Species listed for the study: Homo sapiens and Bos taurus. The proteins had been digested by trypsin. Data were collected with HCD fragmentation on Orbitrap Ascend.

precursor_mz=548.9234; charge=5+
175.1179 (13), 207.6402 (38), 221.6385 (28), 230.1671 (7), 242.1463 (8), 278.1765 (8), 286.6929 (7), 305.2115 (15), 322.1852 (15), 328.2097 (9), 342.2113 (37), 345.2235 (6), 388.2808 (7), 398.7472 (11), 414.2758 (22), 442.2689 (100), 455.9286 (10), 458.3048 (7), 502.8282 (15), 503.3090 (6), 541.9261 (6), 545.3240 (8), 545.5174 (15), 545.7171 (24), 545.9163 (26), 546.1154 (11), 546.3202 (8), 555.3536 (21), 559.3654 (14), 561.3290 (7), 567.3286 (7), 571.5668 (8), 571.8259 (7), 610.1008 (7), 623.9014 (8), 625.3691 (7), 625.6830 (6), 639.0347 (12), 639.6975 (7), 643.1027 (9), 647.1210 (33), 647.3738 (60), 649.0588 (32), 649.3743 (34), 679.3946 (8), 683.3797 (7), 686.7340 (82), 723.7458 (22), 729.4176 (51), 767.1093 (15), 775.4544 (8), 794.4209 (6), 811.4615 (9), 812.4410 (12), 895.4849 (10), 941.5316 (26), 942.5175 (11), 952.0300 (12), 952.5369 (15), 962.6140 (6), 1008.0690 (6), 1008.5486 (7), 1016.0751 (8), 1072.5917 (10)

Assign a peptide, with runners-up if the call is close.
(+304.21)-HLQLAIRNDEELNK(+304.21)LLGR, confident

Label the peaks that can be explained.
y1 175.1179 | b1²⁺ 221.6385 | int(LQ) 242.1463 | b2²⁺ 278.1765 | tag ion 305.2115 | b3²⁺ 342.2113 | y3 345.2235 | b4²⁺ 398.7472 | a1 414.2758 | b1 442.2689 | b9³⁺ 455.9286 | y4 458.3048 | y6²⁺ 502.8282 | precursor-H2O⁵⁺ 545.3240 | precursor-NH3⁵⁺ 545.5174 | precursor-NH3⁵⁺ 13C 545.7171 | precursor-NH3⁵⁺ 13C2 545.9163 | precursor-NH3⁵⁺ 13C3 546.1154 | b2 555.3536 | y7²⁺ 559.3654 | y8²⁺ 623.9014 | y13³⁺ 625.3691 | y9-H2O²⁺ 679.3946 | y15³⁺ 686.7340 | y16³⁺ 729.4176 | y17³⁺ 767.1093 | y11-NH3²⁺ 794.4209 | b11²⁺ 812.4410 | b6-H2O 962.6140

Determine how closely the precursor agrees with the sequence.
Error in ppm: -7.2 (calculated m/z 548.9274).

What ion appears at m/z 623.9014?
It is y8²⁺ at m/z 623.9014: the last 8 residues (ELNKLLGR), charge 2+.

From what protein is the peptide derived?
Histone H2A type 1-B/E (H2AC4, P04908, Homo sapiens), residues 83 to 100; the same sequence is also encoded elsewhere (other genes: 4).